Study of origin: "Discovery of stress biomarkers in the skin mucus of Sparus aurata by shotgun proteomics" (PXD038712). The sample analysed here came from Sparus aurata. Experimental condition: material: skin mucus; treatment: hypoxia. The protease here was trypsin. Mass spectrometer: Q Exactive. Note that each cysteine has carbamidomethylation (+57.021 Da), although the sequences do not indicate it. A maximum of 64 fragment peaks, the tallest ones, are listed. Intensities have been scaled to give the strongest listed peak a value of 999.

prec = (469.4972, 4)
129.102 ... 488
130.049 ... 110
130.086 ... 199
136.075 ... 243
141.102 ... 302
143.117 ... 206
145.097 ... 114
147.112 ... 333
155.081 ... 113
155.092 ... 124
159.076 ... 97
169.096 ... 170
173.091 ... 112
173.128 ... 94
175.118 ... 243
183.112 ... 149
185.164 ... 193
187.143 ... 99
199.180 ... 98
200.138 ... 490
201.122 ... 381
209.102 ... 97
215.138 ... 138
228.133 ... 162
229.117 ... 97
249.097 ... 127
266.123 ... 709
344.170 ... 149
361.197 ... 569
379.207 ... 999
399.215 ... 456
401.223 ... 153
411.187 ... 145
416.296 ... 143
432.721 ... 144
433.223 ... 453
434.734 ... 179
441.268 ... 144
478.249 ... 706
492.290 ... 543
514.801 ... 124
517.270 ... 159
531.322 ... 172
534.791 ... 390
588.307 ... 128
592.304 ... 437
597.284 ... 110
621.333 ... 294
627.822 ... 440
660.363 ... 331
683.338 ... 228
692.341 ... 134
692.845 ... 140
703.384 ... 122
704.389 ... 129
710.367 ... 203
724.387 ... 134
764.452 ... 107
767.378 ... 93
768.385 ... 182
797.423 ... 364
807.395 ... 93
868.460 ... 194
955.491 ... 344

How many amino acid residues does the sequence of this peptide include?
16 amino acid residues.

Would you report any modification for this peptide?
No, there is none to report.

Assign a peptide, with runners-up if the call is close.
HQLLEADISAHEDRLK (prob. 99%)

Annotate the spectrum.
147.112 -> y(1), 416.296 -> y(3), 531.322 -> y(4), 660.363 -> y(5), 797.423 -> y(6), 399.215 -> y(6)^2, 868.460 -> y(7), 434.734 -> y(7)^2, 955.491 -> y(8), 478.249 -> y(8)^2, 534.791 -> y(9)^2, 592.304 -> y(10)^2, 627.822 -> y(11)^2, 692.341 -> y(12)^2, 266.123 -> b(2), 379.207 -> b(3), 492.290 -> b(4), 621.333 -> b(5), 807.395 -> b(7), 129.102 -> y(1)-H2O, 130.086 -> y(1)-NH3, 200.138 -> y(3)-NH3^2, 683.338 -> y(12)-H2O^2, 249.097 -> b(2)-NH3, 361.197 -> b(3)-H2O, 159.076 -> internal SA, 173.128 -> internal IS-CO, 183.112 -> internal IS-H2O, 201.122 -> internal IS, 209.102 -> internal AH, 229.117 -> internal DI, 692.845 -> y(12)^2+i

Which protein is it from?
Spectrin alpha chain, non-erythrocytic 1 (SPTAN1, A0A671Y1K4), residues 1730 to 1745.

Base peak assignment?
Ion: b(3). m/z: 379.207. Corresponds to the first 3 residues (HQL), charge 1+.

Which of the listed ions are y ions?
y1, y3, y4, y5, y6, y7, y8, y9, y10, y11 and y12.

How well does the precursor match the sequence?
Against the calculated m/z of 469.4984, the error is -2.6 ppm.